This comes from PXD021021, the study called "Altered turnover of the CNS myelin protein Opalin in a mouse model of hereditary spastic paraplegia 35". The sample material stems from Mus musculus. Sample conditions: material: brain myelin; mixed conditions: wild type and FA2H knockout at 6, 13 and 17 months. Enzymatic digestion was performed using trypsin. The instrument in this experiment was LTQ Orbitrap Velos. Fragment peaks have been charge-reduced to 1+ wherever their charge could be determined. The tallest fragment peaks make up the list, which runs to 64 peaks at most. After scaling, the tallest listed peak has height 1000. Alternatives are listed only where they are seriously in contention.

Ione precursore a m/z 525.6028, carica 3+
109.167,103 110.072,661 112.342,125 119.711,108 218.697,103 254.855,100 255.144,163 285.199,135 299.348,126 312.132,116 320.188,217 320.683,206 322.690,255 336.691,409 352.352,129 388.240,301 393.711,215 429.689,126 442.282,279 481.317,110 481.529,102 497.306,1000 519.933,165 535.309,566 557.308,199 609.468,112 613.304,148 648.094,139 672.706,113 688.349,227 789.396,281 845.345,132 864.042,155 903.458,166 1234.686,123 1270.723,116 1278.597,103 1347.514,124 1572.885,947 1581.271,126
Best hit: (tmt)-TFGHNTMDAVPR
Certainty: confident, 98%
Theoretical neutral mass: 1573.7874 Da; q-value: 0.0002; Protein: Solute carrier family 12 member 2 (Slc12a2, P55012); Species: Mus musculus
Assigned peaks:
109.167,103 [?] 110.072,661 [immonium H] 112.342,125 [?] 119.711,108 [?] 218.697,103 [?] 254.855,100 [?] 255.144,163 [y2-NH3] 285.199,135 [?] 299.348,126 [?] 312.132,116 [?] 320.188,217 [?] 320.683,206 [?] 322.690,255 [?] 336.691,409 [b4²⁺] 352.352,129 [?] 388.240,301 [?] 393.711,215 [b5²⁺] 429.689,126 [?] 442.282,279 [y4] 481.317,110 [?] 481.529,102 [?] 497.306,1000 [?] 519.933,165 [parent-NH3³⁺] 535.309,566 [b3] 557.308,199 [y5] 609.468,112 [?] 613.304,148 [?] 648.094,139 [?] 672.706,113 [?] 688.349,227 [y6] 789.396,281 [y7] 845.345,132 [?] 864.042,155 [?] 903.458,166 [?] 1234.686,123 [?] 1270.723,116 [?] 1278.597,103 [?] 1347.514,124 [?] 1572.885,947 [?] 1581.271,126 [?]